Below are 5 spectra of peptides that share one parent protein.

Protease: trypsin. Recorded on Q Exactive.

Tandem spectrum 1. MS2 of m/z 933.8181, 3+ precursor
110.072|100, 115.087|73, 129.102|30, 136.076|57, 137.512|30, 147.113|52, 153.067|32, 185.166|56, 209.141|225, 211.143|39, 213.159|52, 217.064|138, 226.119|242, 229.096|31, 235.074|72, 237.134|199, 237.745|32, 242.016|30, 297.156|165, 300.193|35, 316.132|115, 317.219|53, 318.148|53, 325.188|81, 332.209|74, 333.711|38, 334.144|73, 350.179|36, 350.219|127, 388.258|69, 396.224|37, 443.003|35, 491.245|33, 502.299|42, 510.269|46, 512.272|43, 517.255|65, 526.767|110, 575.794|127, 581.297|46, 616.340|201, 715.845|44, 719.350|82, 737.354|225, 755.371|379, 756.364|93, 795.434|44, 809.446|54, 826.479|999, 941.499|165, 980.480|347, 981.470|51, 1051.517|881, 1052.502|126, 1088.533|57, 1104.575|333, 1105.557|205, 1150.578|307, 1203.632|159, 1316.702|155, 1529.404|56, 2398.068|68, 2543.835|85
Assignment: HVISSGSSPQAVM[Oxidation]SVLVYDPLNNAGLK
Assignment confidence: 0.99
Annotation:
- immonium H, 110.072
- y1-H2O, 129.102
- immonium Y, 136.076
- y1, 147.113
- internal-VI-CO, 185.166
- a2, 209.141
- internal-PL, 211.143
- internal-VI, 213.159
- internal-M[Oxidation]S-H2O, 217.064
- internal-PQ, 226.119
- internal-M[Oxidation]S, 235.074
- b2, 237.134
- internal-PQA, 297.156
- y3-NH3, 300.193
- internal-VM[Oxidation]S-H2O, 316.132
- y3, 317.219
- internal-AVM[Oxidation], 318.148
- internal-PLN, 325.188
- b3-H2O, 332.209
- internal-VM[Oxidation]S, 334.144
- b3, 350.219
- y4, 388.258
- internal-PQAV, 396.224
- y5, 502.299
- internal-PLNNA, 510.269
- b11-H2O²⁺, 517.255
- b12²⁺, 575.794
- b6, 581.297
- y6, 616.340
- b8-H2O, 737.354
- b8, 755.371
- y8-NH3, 809.446
- y8, 826.479
- y9, 941.499
- b10, 980.480
- b11, 1051.517
- y10, 1104.575
- b12, 1150.578
- y11, 1203.632
- y12, 1316.702

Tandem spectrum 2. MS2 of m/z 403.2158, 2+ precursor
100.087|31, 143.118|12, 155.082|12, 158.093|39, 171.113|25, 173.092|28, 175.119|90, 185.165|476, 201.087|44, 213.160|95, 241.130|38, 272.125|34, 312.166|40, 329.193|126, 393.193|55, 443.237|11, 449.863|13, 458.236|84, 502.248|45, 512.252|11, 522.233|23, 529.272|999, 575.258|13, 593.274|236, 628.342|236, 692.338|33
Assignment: IVAEAM[Oxidation]R
Assignment confidence: 0.99
Annotation:
- y1-NH3, 158.093
- y1, 175.119
- a2, 185.165
- b2, 213.160
- internal-AEA, 272.125
- y3-CH4SO, 329.193
- y3, 393.193
- y4-CH4SO, 458.236
- y4, 522.233
- y5-CH4SO, 529.272
- y5-H2O, 575.258
- y5, 593.274
- y6-CH4SO, 628.342
- y6, 692.338

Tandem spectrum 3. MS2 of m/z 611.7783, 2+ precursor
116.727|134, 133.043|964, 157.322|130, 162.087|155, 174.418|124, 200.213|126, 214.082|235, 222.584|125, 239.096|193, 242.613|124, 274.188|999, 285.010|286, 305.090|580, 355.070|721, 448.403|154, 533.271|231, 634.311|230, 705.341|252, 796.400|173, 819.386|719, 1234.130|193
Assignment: SGC[Carbamidomethyl]VNATGSDVR
Assignment confidence: 0.99
Annotation:
- immonium C(cam), 133.043
- y2, 274.188
- b3, 305.090
- y5, 533.271
- y6, 634.311
- y7, 705.341
- y8, 819.386

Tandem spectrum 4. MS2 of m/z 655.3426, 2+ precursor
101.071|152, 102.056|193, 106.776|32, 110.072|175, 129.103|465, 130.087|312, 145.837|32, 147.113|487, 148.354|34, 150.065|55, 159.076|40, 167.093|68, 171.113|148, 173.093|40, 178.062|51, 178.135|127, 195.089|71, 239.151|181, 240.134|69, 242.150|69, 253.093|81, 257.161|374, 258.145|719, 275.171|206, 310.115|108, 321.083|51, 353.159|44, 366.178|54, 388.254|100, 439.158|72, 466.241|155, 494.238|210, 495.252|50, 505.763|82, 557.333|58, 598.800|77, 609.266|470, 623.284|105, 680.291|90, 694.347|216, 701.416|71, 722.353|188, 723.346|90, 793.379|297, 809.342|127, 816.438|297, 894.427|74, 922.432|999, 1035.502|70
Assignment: LGEGHDIAEIQK
Assignment confidence: 0.99
Annotation:
- immonium Q, 101.071
- immonium E, 102.056
- immonium H, 110.072
- y1-H2O, 129.103
- y1-NH3, 130.087
- y1, 147.113
- internal-GH-CO, 167.093
- b2, 171.113
- internal-GH, 195.089
- internal-IQ, 242.150
- internal-HD, 253.093
- y2-H2O, 257.161
- y2-NH3, 258.145
- y2, 275.171
- internal-GHD, 310.115
- internal-HDI, 366.178
- y3, 388.254
- internal-EGHD, 439.158
- a5, 466.241
- b5, 494.238
- y9²⁺, 505.763
- y11²⁺, 598.800
- b6, 609.266
- a7, 694.347
- y6, 701.416
- b7, 722.353
- b8, 793.379
- y7, 816.438
- a9, 894.427
- b9, 922.432
- b10, 1035.502

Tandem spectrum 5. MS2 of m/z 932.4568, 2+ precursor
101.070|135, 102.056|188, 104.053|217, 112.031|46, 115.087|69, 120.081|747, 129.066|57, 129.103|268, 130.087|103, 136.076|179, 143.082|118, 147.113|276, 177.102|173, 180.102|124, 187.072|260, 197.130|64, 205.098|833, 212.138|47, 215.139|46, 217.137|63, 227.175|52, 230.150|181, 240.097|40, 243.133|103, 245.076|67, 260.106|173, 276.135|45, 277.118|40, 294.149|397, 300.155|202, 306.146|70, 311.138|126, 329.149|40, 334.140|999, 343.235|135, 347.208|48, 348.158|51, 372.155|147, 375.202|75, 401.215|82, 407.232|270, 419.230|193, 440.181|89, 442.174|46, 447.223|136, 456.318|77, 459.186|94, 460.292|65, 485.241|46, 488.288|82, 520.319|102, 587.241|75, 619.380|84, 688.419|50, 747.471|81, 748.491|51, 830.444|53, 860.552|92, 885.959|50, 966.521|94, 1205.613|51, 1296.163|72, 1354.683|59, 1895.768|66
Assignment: FGEIMQQAEFYILM[Oxidation]K
Assignment confidence: 0.99
Annotation:
- immonium Q, 101.070
- immonium E, 102.056
- immonium M, 104.053
- immonium F, 120.081
- y1-H2O, 129.103
- y1-NH3, 130.087
- immonium Y, 136.076
- y1, 147.113
- a2, 177.102
- internal-GE, 187.072
- b2, 205.098
- internal-EI-CO, 215.139
- internal-IL, 227.175
- y2-CH4SO, 230.150
- internal-EI, 243.133
- internal-MQ, 260.106
- y2-NH3, 277.118
- y2, 294.149
- internal-GEI, 300.155
- a3, 306.146
- internal-FY, 311.138
- internal-QAE, 329.149
- b3, 334.140
- y3-CH4SO, 343.235
- internal-AEF, 348.158
- y3, 407.232
- a4, 419.230
- internal-EFY, 440.181
- b4, 447.223
- y4-CH4SO, 456.318
- y4, 520.319
- y5-CH4SO, 619.380
- y6, 830.444

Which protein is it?
Glycine reductase complex protein GrdC (grdC, S6A7X5, Treponema pedis).

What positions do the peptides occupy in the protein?
FGEIMQQAEFYILMK (91-105), LGEGHDIAEIQK (140-151), SGCVNATGSDVR (244-255), HVISSGSSPQAVMSVLVYDPLNNAGLK (335-361), IVAEAMR (495-501).

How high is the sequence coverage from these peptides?
Coverage by residue: 73 of 512 (14%).